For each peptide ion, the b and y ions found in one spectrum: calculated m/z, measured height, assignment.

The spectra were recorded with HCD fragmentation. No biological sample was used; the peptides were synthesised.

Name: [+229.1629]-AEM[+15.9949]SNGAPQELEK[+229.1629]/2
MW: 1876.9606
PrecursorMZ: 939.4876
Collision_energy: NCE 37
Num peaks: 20
301.207 25 b1+
376.276 54 y1+
430.250 38 b2+
486.782 3 y6++
505.318 27 y2+
577.285 5 b3+
618.402 26 y3+
664.317 3 b4+
747.445 14 y4+
778.360 5 b5+
835.382 7 b6+
875.504 4 y5+
906.419 24 b7+
972.556 100 y6+
1043.593 11 y7+
1100.615 16 y8+
1131.530 3 b9+
1214.658 14 y9+
1260.573 4 b10+
1301.690 10 y10+

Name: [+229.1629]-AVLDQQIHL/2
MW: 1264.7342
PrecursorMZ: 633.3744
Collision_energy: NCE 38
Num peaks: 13
269.161 100 y2+
301.207 22 b1+
382.245 7 y3+
400.276 36 b2+
510.303 1 y4+
513.360 37 b3+
567.827 5 b8++
628.387 68 b4+
638.362 2 y5+
756.445 42 b5+
866.473 2 y7+
884.504 75 b6+
997.588 23 b7+

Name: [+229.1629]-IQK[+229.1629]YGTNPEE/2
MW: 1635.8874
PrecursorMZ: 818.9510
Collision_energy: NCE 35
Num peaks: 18
148.060 2 y1+
277.103 2 y2+
343.254 18 b1+
374.156 32 y3+
471.313 8 b2+
488.199 4 y4+
524.831 8 b5++
575.355 20 b6++
632.377 100 b7++
680.903 11 b8++
745.424 35 b9++
828.571 7 b3+
991.634 5 b4+
1048.656 5 b5+
1149.703 4 b6+
1166.589 2 y8+
1263.746 13 b7+
1294.648 3 y9+

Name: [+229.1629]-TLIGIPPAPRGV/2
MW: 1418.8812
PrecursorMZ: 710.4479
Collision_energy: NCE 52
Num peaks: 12
175.108 1 y2+
331.218 100 b1+
428.262 14 y4+
444.302 70 b2+
499.299 4 y5+
557.386 29 b3+
596.352 7 y6+
614.407 73 b4+
693.404 18 y7+
727.492 10 b5+
863.510 3 y9+
976.594 2 y10+

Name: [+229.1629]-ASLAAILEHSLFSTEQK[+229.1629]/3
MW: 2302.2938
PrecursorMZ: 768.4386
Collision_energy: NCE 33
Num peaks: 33
301.207 3 b1+
376.276 19 y1+
388.239 2 b2+
501.323 4 b3+
504.334 28 y2+
568.337 58 b9++
572.361 8 b4+
611.853 100 b10++
633.377 22 y3+
643.398 33 b5+
653.354 30 y9++
668.395 41 b11++
717.875 5 y10++
734.425 33 y4+
741.930 42 b12++
756.482 44 b6+
774.417 3 y11++
785.446 16 b13++
821.457 75 y5+
835.969 2 b14++
869.566 25 b7+
900.491 8 b15++
901.996 1 y14++
964.520 4 b16++
968.525 74 y6+
998.608 62 b8+
1002.054 1 y16++
1081.609 37 y7+
1135.667 2 b9+
1168.641 42 y8+
1305.700 9 y9+
1434.743 4 y10+
1547.827 1 y11+

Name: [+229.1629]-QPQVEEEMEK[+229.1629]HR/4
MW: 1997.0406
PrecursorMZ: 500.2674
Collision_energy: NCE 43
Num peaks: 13
175.119 31 y1+
312.178 4 y2+
335.222 8 y3++
358.229 100 b1+
399.743 4 y4++
455.282 6 b2+
465.263 10 y5++
529.784 9 y6++
583.340 26 b3+
594.306 13 y7++
658.827 14 y8++
682.409 3 b4+
708.361 6 y9++